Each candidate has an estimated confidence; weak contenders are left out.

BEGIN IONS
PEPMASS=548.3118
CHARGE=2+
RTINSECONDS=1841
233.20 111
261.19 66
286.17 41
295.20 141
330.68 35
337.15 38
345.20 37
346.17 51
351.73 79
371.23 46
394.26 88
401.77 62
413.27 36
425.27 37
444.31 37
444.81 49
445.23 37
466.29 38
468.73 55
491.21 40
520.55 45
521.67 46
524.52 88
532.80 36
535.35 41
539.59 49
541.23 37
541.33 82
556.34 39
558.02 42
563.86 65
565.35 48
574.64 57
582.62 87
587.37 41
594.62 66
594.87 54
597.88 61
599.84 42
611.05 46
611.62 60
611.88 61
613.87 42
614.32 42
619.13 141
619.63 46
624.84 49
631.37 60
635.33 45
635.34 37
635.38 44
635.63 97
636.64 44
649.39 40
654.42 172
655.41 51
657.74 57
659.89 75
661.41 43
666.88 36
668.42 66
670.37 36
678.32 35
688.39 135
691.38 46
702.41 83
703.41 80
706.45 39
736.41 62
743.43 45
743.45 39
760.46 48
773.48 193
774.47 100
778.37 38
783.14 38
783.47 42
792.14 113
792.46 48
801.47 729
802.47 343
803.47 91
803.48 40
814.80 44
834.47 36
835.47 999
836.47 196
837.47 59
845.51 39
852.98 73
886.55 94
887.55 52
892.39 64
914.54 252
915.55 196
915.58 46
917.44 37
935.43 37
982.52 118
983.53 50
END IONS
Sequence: LFVDRAVIY
Chance of being right: 99%
Not ruled out: n/a
Modified residues: none; Calculated monoisotopic mass: 1094.6124 Da; Precursor mass error: -3.1 ppm; Intensity explained: 44%; Bond coverage: 7 of 8
Peak annotations:
- y2+, 295.20
- y3+, 394.26
- y6+, 736.41
- y7+, 835.47
- y8+, 982.52
- b2+, 261.19
- b5+, 631.37
- b6+, 702.41
- b7+, 801.47
- b8+, 914.54
- b5-NH3+, 614.32
- b7-H2O+, 783.47
- a2+, 233.20
- a7+, 773.48
- a8+, 886.55
- b7+ isotope, 802.47
- y7+ isotope, 836.47
- y8+ isotope, 983.53

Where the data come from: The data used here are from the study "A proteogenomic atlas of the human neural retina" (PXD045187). Origin (species): Homo sapiens. Proteogenomic atlas of the healthy human neural retina, combining long-read RNA sequencing, whole-genome sequencing and shotgun proteomics to find novel transcript and protein isoforms. Neural retina from three donors without visual impairment was digested with several proteases to maximise coverage and searched against a custom database of predicted novel open reading frames. The sample: material: neural retina; clinical group: healthy (no visual impairment). Digestion was done with chymotrypsin. The mass spectrometer was timsTOF Pro 2. Fragment m/z values are accurate only to about 0.5.